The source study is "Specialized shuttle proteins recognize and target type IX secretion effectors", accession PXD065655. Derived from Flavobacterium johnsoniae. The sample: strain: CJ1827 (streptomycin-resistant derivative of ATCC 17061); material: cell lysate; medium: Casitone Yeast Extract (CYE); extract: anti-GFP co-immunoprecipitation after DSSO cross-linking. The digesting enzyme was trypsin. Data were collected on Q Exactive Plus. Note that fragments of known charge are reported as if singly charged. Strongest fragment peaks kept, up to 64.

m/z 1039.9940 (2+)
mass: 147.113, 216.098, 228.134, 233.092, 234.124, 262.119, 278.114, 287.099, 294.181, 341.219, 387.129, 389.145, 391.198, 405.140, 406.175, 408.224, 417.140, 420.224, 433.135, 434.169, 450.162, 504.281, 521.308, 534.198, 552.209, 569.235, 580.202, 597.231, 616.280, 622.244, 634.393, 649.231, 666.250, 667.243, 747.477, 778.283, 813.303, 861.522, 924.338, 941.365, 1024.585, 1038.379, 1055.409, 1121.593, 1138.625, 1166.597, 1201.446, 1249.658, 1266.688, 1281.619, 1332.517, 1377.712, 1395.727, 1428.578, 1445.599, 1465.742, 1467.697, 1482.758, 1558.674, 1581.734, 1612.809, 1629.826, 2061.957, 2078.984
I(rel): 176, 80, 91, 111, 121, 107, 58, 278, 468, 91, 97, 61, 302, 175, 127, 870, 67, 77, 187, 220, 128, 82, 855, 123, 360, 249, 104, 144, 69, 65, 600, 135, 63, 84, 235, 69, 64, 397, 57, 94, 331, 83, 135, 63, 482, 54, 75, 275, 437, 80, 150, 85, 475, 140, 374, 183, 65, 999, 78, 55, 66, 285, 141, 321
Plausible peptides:
1. YN(+0.98)GNFSEQNYNLLLNFK | favoured, 80%
2. YNGN(+0.98)FSEQNYNLLLNFK | outside chance, 5%
The site of the modification is ambiguous.
Source protein: SusC-like TonB-dependent receptor (Fjoh_0403, A5FMY7); Position in protein: 557-573; Organism: Flavobacterium johnsoniae; Precursor neutral mass: 2077.973 Da
Fragment annotation for the leading candidate: y1 = 147.113, internal NL = 228.134, internal NF-CO = 234.124, internal NF = 262.119, internal NY = 278.114, internal N(+0.98)GN = 287.099, y2 = 294.181, internal NLL = 341.219, y3-NH3 = 391.198, internal QNY = 406.175, y3 = 408.224, b4-NH3 = 433.135, internal N(+0.98)GNF = 434.169, b4 = 450.162, y4-NH3 = 504.281, y4 = 521.308, a5 = 569.235, b5-NH3 = 580.202, b5 = 597.231, y5 = 634.393, b6-H2O = 666.250, y6 = 747.477, b7 = 813.303, y7 = 861.522, b8-NH3 = 924.338, b8 = 941.365, y8 = 1024.585, b9-NH3 = 1038.379, b9 = 1055.409, y9-NH3 = 1121.593, y9 = 1138.625, b10-NH3 = 1201.446, y10-NH3 = 1249.658, y10 = 1266.688, b11 = 1332.517, y11-H2O = 1377.712, y11 = 1395.727, b12-NH3 = 1428.578, b12 = 1445.599, y12-NH3 = 1465.742, y12 = 1482.758, b13 = 1558.674, y13-NH3 = 1612.809, y13 = 1629.826, p = 2078.984